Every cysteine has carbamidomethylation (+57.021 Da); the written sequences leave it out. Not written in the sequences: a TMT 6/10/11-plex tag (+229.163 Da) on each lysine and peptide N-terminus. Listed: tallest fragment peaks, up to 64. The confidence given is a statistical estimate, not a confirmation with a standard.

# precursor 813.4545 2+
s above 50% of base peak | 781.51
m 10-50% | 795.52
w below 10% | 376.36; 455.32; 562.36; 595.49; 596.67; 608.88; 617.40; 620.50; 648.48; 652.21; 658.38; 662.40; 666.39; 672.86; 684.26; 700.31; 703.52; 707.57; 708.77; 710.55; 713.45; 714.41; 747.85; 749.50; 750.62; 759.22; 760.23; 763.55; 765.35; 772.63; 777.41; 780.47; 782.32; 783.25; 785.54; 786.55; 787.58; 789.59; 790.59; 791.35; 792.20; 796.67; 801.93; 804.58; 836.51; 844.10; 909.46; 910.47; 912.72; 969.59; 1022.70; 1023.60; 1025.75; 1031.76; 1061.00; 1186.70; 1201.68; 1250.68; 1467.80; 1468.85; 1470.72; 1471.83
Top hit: ATQM[Oxidation]LESMIK, doubtful, 35%
Precursor neutral mass: 1624.894 Da
Identified fragments: 376.36 is y1, 707.57 is y4, 836.51 is y5, 772.63 is b5-H2O, 804.58 is precursor-H2O 2+

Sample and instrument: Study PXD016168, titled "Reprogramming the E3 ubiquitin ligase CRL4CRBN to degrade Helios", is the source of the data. Derived from Homo sapiens. Experimental condition: run type: fraction series; strain: Jurkat; material: cells; health: T-cell acute lymphoblastic leukemia cell line; time: 4 hours; tmt channels: vehicle (DMSO) x3, ALV1 1 µM, ALV2 1 µM; fraction: 15. Protease: trypsin. Run on Orbitrap Fusion Lumos, fragmented with CID. Fragment m/z values are accurate only to about 0.5.